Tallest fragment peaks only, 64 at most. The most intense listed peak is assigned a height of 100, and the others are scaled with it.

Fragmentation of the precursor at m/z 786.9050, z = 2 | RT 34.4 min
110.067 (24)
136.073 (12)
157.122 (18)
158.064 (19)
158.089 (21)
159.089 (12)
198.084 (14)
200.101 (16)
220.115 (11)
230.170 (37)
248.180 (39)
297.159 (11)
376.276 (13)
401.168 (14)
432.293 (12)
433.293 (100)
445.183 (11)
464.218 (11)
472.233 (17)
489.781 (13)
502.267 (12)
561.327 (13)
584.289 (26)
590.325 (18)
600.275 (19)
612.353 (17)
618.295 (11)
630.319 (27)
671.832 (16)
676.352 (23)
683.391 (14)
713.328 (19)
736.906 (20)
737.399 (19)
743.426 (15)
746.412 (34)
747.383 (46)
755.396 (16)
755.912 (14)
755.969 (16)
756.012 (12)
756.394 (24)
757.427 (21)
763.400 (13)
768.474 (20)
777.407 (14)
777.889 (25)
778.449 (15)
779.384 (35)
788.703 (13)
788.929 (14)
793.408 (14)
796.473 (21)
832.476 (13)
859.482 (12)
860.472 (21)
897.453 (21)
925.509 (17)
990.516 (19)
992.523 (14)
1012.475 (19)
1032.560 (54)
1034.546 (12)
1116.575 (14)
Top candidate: [TMT6plex]-AM[Oxidation]LDALEC[Trioxidation]GK[TMT6plex] (0.90)
Explained intensity: 33%
Precursor neutral mass: 1571.795 Da
Order not fixed by the main ion series: A1-L3
Fragment matches: 433.293 is y2 | 747.383 is b5 | 230.170 is intact tag | 584.289 is y3 | 777.889 is precursor-H2O++ | 676.352 is b4 | 860.472 is b6 | 897.453 is y6 | 796.473 is b6-CH4SO | 1012.475 is y7 | 713.328 is y4 | 612.353 is b4-CH4SO | 683.391 is b5-CH4SO | 832.476 is a6 | 561.327 is b3 | 376.276 is y1

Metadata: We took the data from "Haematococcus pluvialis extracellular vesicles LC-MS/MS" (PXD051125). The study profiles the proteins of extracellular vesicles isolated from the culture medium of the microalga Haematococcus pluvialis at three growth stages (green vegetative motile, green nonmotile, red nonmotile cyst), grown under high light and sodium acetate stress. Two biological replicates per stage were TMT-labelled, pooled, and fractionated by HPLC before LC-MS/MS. The sample: organism: Haematococcus pluvialis; material: extracellular vesicles from culture medium; treatment: high light (350 µmol/m2/s) and sodium acetate (45 mM) stress; extract: exosome protein extraction kit, tryptic peptides; method: TMT labelling, HPLC fractionation, LC-MS/MS. Cleaved with trypsin.